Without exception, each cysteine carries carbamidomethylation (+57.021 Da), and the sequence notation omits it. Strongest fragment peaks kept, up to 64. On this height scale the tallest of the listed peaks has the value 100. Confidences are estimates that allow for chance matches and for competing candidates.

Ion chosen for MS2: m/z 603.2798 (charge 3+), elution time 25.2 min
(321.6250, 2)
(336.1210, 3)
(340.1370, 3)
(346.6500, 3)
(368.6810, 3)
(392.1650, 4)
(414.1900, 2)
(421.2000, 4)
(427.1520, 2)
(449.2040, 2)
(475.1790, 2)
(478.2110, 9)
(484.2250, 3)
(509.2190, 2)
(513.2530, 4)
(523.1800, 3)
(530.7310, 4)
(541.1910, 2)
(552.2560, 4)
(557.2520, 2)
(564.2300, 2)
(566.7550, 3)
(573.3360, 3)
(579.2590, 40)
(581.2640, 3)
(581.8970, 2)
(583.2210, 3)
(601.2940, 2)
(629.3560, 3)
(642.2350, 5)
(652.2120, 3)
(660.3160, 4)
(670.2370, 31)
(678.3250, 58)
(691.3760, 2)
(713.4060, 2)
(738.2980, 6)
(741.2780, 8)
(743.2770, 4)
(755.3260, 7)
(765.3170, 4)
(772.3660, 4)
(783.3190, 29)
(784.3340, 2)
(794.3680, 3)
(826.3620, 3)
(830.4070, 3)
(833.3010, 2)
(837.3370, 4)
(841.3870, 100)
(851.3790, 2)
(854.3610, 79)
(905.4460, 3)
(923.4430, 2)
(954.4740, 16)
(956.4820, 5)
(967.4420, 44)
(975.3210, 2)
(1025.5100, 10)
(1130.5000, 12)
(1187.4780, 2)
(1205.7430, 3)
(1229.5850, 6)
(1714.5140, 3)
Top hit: SDHSNELALYVTDDTK
Confidence: 0.99
PTMs: none; Organism: Periconia digitata; Residues whose order the peaks leave open: S1-S4, D13-K16
Assigned peaks: b7^2 = 392.1650, y7^2 = 421.2000, b4 = 427.1520, y4 = 478.2110, b9^2 = 484.2250, y9^2 = 513.2530, b5-H2O = 523.1800, b5 = 541.1910, y5 = 579.2590, y6-H2O = 660.3160, b6 = 670.2370, y6 = 678.3250, a7 = 755.3260, b7-H2O = 765.3170, b7 = 783.3190, a8 = 826.3620, b8-NH3 = 837.3370, y7 = 841.3870, b8 = 854.3610, y8 = 954.4740, b9 = 967.4420, y9 = 1025.5100, b10 = 1130.5000, b11 = 1229.5850

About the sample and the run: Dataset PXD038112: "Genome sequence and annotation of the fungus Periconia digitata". The sample was sourced from Periconia digitata. Sample details: strain: Y3 (CNCM I-4278); material: mycelium. Protein cleavage by trypsin. Mass spectrometer used: timsTOF Pro.